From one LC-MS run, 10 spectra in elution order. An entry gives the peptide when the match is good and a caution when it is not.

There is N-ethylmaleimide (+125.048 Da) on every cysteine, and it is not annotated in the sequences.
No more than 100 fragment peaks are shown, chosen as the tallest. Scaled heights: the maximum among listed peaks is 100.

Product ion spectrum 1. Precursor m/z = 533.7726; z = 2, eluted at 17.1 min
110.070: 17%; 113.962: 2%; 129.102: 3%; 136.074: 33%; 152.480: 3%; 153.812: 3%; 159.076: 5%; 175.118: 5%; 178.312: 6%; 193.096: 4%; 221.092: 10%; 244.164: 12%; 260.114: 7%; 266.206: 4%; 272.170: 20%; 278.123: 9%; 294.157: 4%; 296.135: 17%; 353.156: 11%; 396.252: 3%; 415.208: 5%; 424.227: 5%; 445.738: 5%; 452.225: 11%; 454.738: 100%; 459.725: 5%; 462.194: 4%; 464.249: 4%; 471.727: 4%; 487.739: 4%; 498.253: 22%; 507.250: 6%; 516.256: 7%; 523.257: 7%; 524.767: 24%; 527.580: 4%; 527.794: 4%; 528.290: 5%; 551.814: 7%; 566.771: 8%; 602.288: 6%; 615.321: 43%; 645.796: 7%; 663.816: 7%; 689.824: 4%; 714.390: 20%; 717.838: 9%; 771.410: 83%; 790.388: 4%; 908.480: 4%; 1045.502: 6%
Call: ASHGVSISH[+15.9949]R
ID confidence: 75%
Next best: something else 25%
Observed mass: 1065.531 Da
Peak annotations: y1 at 175.118 | y3 at 415.208 | y4 at 528.290 | y5 at 615.321 | y6 at 714.390 | y7 at 771.410 | y8 at 908.480 | y8^2+ at 454.738 | y9^2+ at 498.253 | b2 at 159.076 | b3 at 296.135 | b4 at 353.156 | b5 at 452.225 | y8-H2O^2+ at 445.738 | b3-H2O at 278.123 | prec-H2O^2+ at 524.767 | int HGV at 294.157 | immonium H at 110.070

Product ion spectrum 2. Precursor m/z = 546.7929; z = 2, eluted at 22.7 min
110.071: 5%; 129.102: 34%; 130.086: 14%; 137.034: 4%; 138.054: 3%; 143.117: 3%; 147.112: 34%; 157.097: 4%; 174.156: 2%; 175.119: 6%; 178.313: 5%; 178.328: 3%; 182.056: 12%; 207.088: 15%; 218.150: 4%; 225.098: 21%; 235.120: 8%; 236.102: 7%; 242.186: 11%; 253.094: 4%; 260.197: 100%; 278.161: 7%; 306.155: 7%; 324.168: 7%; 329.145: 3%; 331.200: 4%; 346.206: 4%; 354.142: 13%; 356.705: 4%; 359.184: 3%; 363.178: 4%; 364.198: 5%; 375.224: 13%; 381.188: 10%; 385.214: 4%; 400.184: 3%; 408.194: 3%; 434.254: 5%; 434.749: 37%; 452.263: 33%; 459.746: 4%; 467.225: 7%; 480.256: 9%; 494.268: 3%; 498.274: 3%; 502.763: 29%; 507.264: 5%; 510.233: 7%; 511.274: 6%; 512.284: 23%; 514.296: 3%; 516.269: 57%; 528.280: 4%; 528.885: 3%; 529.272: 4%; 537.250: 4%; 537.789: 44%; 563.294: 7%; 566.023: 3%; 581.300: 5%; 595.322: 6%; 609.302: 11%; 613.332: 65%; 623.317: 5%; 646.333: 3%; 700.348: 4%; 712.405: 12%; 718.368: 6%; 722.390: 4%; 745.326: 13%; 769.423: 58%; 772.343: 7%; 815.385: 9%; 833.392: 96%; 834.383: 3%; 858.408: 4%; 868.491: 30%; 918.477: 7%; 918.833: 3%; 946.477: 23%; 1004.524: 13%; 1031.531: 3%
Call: AH[+15.9949]VGVTHDIK
ID confidence: 90%
Next best: none
PTMs: oxidation on H2; Bonds covered: 9 of 9; Observed mass: 1091.571 Da
Peak annotations: y1 at 147.112 | y2 at 260.197 | y3 at 375.224 | y4 at 512.284 | y5 at 613.332 | y6 at 712.405 | y6^2+ at 356.705 | y7 at 769.423 | y7^2+ at 385.214 | y8 at 868.491 | y8^2+ at 434.749 | y9^2+ at 511.274 | b2 at 225.098 | b3 at 324.168 | b4 at 381.188 | b5 at 480.256 | b6 at 581.300 | b7 at 718.368 | b8 at 833.392 | b9 at 946.477 | y1-H2O at 129.102 | y1-NH3 at 130.086 | y2-H2O at 242.186 | y4-H2O at 494.268 | y5-H2O at 595.322 | y9-NH3 at 1004.524 | y9-NH3^2+ at 502.763 | b2-H2O at 207.088 | b3-H2O at 306.155 | b4-H2O at 363.178 | b6-H2O at 563.294 | b7-H2O at 700.348 | b8-H2O at 815.385 | b8-H2O^2+ at 408.194 | a5 at 452.263 | a9 at 918.477 | prec-H2O^2+ at 537.789 | int VG at 157.097 | int HD at 253.094 | int THD at 354.142 | int THDI at 467.225 | immonium H at 110.071

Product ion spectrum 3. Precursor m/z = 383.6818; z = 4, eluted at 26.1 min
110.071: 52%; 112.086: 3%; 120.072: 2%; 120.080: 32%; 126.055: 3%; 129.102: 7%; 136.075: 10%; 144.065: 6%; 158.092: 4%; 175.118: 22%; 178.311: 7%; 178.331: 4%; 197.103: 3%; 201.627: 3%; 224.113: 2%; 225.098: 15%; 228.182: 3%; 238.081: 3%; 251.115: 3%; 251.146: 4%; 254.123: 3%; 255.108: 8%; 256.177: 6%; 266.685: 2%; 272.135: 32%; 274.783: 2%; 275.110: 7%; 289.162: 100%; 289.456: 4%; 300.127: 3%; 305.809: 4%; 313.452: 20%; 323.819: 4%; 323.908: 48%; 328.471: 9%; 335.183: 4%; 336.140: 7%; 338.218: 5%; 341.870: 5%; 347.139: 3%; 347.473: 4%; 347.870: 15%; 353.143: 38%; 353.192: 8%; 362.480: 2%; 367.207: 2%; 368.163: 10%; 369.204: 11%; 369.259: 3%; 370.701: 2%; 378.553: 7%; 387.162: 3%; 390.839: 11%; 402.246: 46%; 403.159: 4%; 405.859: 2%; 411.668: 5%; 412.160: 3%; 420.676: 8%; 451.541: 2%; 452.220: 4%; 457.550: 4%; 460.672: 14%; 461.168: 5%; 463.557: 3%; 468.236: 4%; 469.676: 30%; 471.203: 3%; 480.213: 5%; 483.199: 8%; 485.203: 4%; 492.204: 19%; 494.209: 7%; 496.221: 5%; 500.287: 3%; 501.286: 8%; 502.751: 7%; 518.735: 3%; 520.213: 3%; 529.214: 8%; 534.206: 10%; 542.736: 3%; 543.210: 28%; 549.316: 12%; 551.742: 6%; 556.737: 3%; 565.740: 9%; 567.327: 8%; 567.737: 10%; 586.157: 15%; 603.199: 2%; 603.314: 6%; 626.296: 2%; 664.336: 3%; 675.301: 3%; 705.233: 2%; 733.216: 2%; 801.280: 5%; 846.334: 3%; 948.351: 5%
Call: unassigned
Observed mass: 1530.698 Da

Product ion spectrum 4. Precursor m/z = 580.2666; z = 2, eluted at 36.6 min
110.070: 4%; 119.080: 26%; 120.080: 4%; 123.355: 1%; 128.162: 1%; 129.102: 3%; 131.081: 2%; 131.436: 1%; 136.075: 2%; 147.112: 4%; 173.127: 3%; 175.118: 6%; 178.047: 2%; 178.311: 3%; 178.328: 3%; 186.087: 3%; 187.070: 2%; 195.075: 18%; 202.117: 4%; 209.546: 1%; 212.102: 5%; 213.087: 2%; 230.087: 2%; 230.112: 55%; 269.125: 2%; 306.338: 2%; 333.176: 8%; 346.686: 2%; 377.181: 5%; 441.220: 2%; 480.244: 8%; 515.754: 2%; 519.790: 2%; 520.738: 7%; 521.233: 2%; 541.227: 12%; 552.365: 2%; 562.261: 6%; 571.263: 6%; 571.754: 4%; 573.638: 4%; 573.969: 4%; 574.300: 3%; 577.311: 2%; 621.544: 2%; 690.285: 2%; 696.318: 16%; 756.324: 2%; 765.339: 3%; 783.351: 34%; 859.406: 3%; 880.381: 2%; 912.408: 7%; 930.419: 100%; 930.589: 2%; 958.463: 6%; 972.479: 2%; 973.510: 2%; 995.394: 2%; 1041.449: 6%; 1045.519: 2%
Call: TQFSN[+0.9840]TFGEK
ID confidence: 95%
Next best: none
PTMs: deamidation on N5; Bonds covered: 6 of 9; Observed mass: 1158.519 Da
Peak annotations: y1 at 147.112 | y3 at 333.176 | y4 at 480.244 | y6 at 696.318 | y7 at 783.351 | y8 at 930.419 | b2 at 230.112 | b3 at 377.181 | y1-H2O at 129.102 | y7-H2O at 765.339 | y8-H2O at 912.408 | y9-NH3 at 1041.449 | y9-H2O^2+ at 520.738 | y9-NH3^2+ at 521.233 | b2-H2O at 212.102 | b2-NH3 at 213.087 | a2 at 202.117 | prec-H2O^2+ at 571.263 | prec-NH3^2+ at 571.754 | int GE at 187.070 | immonium F at 120.080

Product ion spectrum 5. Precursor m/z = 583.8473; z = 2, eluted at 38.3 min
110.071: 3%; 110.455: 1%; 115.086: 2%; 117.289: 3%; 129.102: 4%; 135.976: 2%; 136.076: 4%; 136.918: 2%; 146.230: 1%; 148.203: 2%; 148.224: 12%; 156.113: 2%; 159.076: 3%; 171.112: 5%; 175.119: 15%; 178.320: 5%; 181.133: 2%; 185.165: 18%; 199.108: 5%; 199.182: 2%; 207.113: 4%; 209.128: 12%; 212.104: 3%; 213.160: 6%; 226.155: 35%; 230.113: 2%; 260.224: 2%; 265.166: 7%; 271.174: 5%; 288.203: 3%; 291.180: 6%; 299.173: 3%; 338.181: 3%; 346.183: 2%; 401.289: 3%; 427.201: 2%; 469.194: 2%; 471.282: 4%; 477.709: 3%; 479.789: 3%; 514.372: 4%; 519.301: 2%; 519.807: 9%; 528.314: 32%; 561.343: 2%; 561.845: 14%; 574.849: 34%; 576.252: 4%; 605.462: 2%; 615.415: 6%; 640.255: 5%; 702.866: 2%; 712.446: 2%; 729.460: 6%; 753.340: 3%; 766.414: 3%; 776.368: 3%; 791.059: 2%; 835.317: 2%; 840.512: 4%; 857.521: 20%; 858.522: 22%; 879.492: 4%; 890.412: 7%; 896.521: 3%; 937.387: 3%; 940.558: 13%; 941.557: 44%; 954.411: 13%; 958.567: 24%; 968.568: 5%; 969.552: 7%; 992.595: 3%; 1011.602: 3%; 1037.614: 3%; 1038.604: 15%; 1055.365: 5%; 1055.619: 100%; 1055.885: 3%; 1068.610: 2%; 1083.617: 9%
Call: no reliable match
Observed mass: 1165.680 Da

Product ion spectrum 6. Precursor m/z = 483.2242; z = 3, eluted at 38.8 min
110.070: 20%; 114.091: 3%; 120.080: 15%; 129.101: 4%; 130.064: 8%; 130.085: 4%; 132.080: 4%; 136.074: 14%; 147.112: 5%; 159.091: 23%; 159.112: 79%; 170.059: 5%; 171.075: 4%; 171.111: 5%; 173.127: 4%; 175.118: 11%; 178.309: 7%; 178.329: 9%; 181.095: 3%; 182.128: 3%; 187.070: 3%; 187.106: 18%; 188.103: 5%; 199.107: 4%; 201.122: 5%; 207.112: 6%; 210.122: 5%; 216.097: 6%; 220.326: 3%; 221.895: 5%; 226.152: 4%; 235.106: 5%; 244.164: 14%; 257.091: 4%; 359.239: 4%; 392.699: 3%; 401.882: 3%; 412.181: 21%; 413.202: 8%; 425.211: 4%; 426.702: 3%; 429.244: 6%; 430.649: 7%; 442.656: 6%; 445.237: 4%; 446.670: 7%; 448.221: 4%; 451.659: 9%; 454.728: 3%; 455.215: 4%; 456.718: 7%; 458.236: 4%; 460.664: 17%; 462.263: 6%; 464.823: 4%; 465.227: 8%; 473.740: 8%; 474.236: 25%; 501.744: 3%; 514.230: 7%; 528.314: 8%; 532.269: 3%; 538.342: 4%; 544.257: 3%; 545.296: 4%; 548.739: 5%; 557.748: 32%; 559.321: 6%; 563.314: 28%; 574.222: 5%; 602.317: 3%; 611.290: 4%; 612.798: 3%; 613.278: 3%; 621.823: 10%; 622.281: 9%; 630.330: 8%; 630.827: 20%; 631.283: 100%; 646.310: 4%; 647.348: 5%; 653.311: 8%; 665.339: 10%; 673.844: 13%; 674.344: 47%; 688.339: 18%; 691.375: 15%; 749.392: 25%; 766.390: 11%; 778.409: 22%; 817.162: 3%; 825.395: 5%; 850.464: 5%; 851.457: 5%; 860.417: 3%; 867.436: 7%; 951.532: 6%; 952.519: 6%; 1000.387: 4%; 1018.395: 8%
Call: SVFSDSHGWSNPK
ID confidence: 99%
Next best: none
PTMs: none; Bonds covered: 9 of 12; Observed mass: 1446.651 Da
Peak annotations: y1 at 147.112 | y2 at 244.164 | y4 at 445.237 | y6 at 688.339 | y7 at 825.395 | y7^2+ at 413.202 | y8^2+ at 456.718 | y9^2+ at 514.230 | y10^2+ at 557.748 | y11^2+ at 631.283 | b2 at 187.106 | y1-H2O at 129.101 | y1-NH3 at 130.085 | y2-H2O at 226.152 | y10-H2O^2+ at 548.739 | y11-H2O^2+ at 622.281 | a2 at 159.112 | immonium H at 110.070 | immonium F at 120.080 | immonium W at 159.091

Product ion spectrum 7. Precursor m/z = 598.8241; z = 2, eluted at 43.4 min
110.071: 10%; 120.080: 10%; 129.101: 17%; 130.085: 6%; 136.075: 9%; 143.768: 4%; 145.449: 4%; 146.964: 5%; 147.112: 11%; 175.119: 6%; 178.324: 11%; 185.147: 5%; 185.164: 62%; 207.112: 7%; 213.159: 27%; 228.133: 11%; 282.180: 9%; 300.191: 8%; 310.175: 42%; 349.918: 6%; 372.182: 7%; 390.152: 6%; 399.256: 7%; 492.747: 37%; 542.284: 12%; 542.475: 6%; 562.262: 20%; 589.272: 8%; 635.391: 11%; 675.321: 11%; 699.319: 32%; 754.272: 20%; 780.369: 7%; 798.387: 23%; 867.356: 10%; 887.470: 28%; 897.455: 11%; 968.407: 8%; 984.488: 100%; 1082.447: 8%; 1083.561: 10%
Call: LVSVVHHDYK
ID confidence: 99%
Next best: none
PTMs: none; Bonds covered: 8 of 9; Observed mass: 1195.634 Da
Peak annotations: y1 at 147.112 | y2 at 310.175 | y4 at 562.262 | y5 at 699.319 | y6 at 798.387 | y7 at 897.455 | y8 at 984.488 | y8^2+ at 492.747 | y9 at 1083.561 | y9^2+ at 542.284 | b2 at 213.159 | b3 at 300.191 | b4 at 399.256 | b6 at 635.391 | b8 at 887.470 | y1-H2O at 129.101 | y1-NH3 at 130.085 | y6-H2O at 780.369 | b3-H2O at 282.180 | a2 at 185.164 | int HHD at 390.152 | immonium H at 110.071 | immonium Y at 136.075

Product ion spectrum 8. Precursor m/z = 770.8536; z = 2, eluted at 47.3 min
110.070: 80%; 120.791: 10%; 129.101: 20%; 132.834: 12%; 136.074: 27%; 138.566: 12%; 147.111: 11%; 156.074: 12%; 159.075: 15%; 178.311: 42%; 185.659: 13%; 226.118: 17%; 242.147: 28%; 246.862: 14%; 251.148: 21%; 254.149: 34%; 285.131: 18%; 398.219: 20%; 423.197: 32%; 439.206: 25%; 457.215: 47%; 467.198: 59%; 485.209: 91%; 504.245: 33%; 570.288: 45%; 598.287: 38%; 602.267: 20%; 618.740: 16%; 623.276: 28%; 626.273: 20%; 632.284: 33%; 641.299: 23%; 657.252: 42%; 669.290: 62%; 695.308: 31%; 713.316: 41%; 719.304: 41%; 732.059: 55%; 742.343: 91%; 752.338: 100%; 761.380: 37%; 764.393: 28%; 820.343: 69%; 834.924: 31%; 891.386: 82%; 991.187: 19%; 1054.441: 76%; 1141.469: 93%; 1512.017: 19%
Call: GTLQSYATSSFQNH
ID confidence: 98%
Next best: none
PTMs: none; Bonds covered: 9 of 13; Observed mass: 1539.693 Da
Peak annotations: y1 at 156.074 | y5 at 632.284 | y6 at 719.304 | y7 at 820.343 | y8 at 891.386 | y9 at 1054.441 | y10 at 1141.469 | y13^2+ at 742.343 | b2 at 159.075 | y11-H2O^2+ at 626.273 | b3-H2O at 254.149 | immonium H at 110.070 | immonium Y at 136.074

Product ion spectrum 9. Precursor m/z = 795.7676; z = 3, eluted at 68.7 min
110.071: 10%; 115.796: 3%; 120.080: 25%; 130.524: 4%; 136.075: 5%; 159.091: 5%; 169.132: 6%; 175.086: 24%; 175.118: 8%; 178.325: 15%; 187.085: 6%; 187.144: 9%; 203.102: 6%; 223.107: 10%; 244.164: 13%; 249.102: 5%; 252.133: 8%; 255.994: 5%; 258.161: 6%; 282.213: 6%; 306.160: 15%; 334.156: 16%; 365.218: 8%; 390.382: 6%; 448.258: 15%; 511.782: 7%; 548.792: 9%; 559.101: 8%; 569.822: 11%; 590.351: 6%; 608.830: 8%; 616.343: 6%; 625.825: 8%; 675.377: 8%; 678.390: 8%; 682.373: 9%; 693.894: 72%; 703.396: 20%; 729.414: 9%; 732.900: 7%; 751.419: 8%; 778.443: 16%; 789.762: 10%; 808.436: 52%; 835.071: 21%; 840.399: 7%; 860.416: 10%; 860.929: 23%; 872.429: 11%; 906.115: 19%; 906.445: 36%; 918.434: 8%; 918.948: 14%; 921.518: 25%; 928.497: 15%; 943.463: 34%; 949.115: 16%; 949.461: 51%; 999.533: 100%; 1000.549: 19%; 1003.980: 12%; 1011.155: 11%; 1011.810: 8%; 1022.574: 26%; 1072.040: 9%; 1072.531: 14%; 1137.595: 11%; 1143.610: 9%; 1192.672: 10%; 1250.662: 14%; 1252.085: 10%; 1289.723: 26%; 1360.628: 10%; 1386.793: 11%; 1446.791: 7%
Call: SYAATAHLLAPPGLTIGQIEHPK
ID confidence: 90%
Next best: none
PTMs: none; Bonds covered: 10 of 22; Observed mass: 2384.281 Da
Peak annotations: y2 at 244.164 | y6 at 751.419 | y7 at 808.436 | y8 at 921.518 | y9 at 1022.574 | y9^2+ at 511.782 | y11 at 1192.672 | y12 at 1289.723 | y13 at 1386.793 | y13^2+ at 693.894 | y14^2+ at 729.414 | b9 at 928.497 | b10 at 999.533 | b11^2+ at 548.792 | b13 at 1250.662 | b13^2+ at 625.825 | b14^2+ at 682.373 | b15^2+ at 732.900 | b15-H2O at 1446.791 | a2 at 223.107 | prec-H2O^3+ at 789.762 | int PPG at 252.133 | int PPGL at 365.218 | immonium H at 110.071 | immonium Y at 136.075

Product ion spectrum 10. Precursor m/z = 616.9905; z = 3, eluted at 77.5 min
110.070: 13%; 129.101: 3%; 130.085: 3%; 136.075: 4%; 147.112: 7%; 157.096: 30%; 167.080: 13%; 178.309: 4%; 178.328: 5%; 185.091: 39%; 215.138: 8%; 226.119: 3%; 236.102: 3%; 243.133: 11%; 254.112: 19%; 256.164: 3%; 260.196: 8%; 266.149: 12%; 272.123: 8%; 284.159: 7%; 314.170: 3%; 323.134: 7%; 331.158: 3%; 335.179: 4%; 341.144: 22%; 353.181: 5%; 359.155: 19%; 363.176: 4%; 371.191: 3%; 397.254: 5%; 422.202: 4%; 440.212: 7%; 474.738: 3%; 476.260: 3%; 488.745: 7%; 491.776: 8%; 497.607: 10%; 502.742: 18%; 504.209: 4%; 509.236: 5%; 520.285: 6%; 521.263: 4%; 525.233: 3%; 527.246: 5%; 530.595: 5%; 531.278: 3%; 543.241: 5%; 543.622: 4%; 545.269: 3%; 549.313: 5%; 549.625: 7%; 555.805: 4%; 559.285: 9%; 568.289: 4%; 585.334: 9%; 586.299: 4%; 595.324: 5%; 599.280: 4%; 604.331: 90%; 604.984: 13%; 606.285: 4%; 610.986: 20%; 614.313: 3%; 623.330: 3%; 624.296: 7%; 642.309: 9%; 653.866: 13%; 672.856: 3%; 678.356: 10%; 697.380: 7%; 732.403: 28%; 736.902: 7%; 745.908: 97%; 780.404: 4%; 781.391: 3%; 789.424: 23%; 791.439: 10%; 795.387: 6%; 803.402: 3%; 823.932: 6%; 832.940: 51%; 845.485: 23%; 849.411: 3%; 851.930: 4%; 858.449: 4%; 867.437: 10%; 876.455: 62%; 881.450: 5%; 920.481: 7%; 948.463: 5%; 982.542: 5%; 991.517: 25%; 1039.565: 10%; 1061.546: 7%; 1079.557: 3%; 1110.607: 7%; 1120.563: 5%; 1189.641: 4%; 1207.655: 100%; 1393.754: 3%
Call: PSSSPSVPAGHLFSTHLK
ID confidence: 99%
Next best: none
PTMs: none; Bonds covered: 16 of 17; Observed mass: 1847.950 Da
Peak annotations: y1 at 147.112 | y2 at 260.196 | y3 at 397.254 | y5 at 585.334 | y6 at 732.403 | y7 at 845.485 | y8 at 982.542 | y8^2+ at 491.776 | y9 at 1039.565 | y9^2+ at 520.285 | y10 at 1110.607 | y10^2+ at 555.805 | y11 at 1207.655 | y11^2+ at 604.331 | y12^2+ at 653.866 | y13 at 1393.754 | y13^2+ at 697.380 | y14^2+ at 745.908 | y15^2+ at 789.424 | y16^2+ at 832.940 | y17^2+ at 876.455 | b2 at 185.091 | b3 at 272.123 | b4 at 359.155 | b6 at 543.241 | b7 at 642.309 | b11^2+ at 502.742 | b12^2+ at 559.285 | b16^2+ at 795.387 | b17^2+ at 851.930 | y1-H2O at 129.101 | y1-NH3 at 130.085 | y11-H2O at 1189.641 | y11-H2O^2+ at 595.324 | y14-H2O^2+ at 736.902 | y16-H2O^2+ at 823.932 | b2-H2O at 167.080 | b3-H2O at 254.112 | b4-H2O at 341.144 | b6-H2O at 525.233 | b7-H2O at 624.296 | b10-H2O at 849.411 | a2 at 157.096 | a4 at 331.158 | a7 at 614.313 | prec-H2O^3+ at 610.986 | int PAG at 226.119 | int PSV-H2O at 266.149 | int PSV at 284.159 | int PAGH at 363.176 | int SPSV at 371.191 | int PAGHL at 476.260 | int PAGHLF at 623.330 | immonium H at 110.070

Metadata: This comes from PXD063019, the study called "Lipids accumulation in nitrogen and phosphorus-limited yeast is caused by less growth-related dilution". Organisms in this study: Yarrowia lipolytica and Rhodotorula toruloides. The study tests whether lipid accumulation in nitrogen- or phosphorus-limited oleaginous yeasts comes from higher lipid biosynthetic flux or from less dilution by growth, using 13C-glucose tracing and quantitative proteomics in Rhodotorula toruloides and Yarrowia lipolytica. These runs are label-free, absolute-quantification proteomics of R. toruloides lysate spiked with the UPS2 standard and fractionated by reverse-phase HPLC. Proteolysis was carried out with trypsin. The experiment used HCD for fragmentation.